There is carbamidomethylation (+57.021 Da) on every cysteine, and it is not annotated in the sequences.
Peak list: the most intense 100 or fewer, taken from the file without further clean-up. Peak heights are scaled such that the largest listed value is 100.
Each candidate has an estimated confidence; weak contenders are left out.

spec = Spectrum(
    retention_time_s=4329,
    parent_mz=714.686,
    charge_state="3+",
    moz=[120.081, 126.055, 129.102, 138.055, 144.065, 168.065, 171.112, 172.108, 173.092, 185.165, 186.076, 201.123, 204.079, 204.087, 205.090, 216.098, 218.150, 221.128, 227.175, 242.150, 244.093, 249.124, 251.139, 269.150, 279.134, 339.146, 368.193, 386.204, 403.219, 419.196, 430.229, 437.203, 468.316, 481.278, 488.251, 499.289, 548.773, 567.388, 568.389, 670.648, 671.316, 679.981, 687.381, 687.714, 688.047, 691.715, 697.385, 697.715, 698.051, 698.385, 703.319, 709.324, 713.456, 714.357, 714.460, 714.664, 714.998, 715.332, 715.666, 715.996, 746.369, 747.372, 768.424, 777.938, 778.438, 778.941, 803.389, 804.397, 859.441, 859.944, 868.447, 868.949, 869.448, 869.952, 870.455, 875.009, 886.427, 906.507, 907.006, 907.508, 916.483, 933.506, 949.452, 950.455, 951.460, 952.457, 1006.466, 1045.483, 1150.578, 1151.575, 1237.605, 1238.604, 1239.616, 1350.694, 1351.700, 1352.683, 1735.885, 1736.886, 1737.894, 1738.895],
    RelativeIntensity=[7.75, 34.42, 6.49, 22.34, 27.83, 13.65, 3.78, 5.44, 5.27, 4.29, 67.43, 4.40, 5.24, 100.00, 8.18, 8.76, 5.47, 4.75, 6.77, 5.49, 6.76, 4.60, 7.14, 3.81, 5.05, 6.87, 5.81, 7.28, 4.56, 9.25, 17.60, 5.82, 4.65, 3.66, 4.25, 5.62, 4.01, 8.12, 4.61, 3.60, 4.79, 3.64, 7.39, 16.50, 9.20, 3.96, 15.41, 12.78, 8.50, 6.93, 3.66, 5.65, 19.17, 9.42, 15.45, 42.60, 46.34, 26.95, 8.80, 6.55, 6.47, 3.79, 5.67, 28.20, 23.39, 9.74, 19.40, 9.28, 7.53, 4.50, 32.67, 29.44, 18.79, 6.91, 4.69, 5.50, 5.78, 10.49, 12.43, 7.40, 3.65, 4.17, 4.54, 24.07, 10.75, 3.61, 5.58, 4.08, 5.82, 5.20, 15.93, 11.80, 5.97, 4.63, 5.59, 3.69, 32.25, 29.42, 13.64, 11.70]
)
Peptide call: LGNTISSLFGGGTTPDAK + O-linked sugar of composition HexNAc2 (+406.159 Da) (site open)
Confidence in the match: 0.90
Peak assignments:
- 120.081: imm. F
- 129.102: y1-H2O
- 138.055: ox HexNAc fragment
- 144.065: ox HexNAc fragment
- 168.065: ox HexNAc-2H2O
- 171.112: b2
- 186.076: ox HexNAc-H2O
- 201.123: y2-NH3
- 204.087: ox HexNAc
- 205.090: ox HexNAc iso1
- 216.098: int. NT
- 218.150: y2
- 368.193: b4-H2O
- 386.204: b4
- 430.229: y4
- 481.278: b5-H2O
- 499.289: b5
- 746.369: y8
- 747.372: y8 iso1
- 768.424: b8-H2O
- 803.389: y9
- 804.397: y9 iso1
- 868.447: Y0++
- 868.949: Y0++ iso1
- 869.448: Y0++ iso2
- 869.952: Y0++ iso3
- 916.483: b9-NH3
- 933.506: b9
- 950.455: y10
- 951.460: y10 iso1
- 952.457: y10 iso2
- 1150.578: y12
- 1151.575: y12 iso1
- 1237.605: y13
- 1238.604: y13 iso1
- 1239.616: y13 iso2
- 1350.694: y14
- 1351.700: y14 iso1
- 1735.885: Y0
- 1736.886: Y0 iso1
- 1737.894: Y0 iso2
- 1738.895: Y0 iso3

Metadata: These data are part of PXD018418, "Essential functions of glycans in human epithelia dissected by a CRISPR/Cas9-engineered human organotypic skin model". The sample is from Homo sapiens. The sample: run type: fraction series; strain: N/TERT-1 keratinocytes; material: cells; medium: Keratinocyte Serum-free Medium; extract: Jacalin LWAC O-GalNAc glycopeptide enrichment after neuraminidase; fraction: high pH fraction 4. Proteins were proteolysed with trypsin. The instrument was Orbitrap Fusion Lumos.